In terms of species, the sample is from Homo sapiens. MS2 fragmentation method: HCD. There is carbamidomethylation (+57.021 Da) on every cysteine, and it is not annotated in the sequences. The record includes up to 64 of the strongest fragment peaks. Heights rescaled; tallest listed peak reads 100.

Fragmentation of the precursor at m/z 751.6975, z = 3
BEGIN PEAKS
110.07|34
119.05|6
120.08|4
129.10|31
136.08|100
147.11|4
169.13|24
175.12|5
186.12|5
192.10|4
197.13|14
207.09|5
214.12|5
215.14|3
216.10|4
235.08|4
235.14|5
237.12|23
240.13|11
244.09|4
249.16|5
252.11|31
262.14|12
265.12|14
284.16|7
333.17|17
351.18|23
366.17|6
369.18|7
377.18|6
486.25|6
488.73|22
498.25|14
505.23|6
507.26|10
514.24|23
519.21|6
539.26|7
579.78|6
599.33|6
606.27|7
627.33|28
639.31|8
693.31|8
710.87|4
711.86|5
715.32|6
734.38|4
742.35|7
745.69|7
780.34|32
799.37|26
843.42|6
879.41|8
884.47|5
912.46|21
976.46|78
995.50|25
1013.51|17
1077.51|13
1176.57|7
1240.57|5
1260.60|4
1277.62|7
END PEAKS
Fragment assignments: y2 +KD (262.14), y4 +NE (505.23), y5 +T (606.27), y6 +S (693.31), y7 +S (780.34), y8 +V (879.41), y9 +P (976.46), y9++ (488.73), y10 +T (1077.51), y10++ (539.26), y11 +Y (1240.57), b2 +HN (252.11), b3 +V (351.18), b4 +Y (514.24), b5 +I (627.33), b6 +N(+0.98) (742.35), b7 +G (799.37), b8 +I (912.46), b9 +T (1013.51), b9++ (507.26), b10 +Y (1176.57), b11 +T (1277.62), b11++ (639.31), b2-NH3 (235.08), b3-H2O (333.17), b9-H2O (995.50), b9-H2O++ (498.25), b10-H2O++ (579.78), a4 (486.25), a5 (599.33), a8 (884.47), precursor-H2O+++ (745.69), internal-PV-CO (169.13), internal-NV-CO (186.12), internal-PV (197.13), internal-NV (214.12), internal-IT (215.14), internal-TN (216.10), internal-TY-CO (237.12), internal-NE (244.09), internal-TY (265.12), internal-PVS (284.16), internal-TYT (366.17), internal-NVY (377.18), Imm-H (110.07), Imm-Y (136.08)
ID: HNVYIN(+0.98)GITYTPVSSTNEKD
Probability correct: 99%
Chemical formula: C98H149N25O36 | Explained intensity: 86% | Cleavages seen: 16 of 19 | Protein: Alpha-2-macroglobulin (A2M, P01023)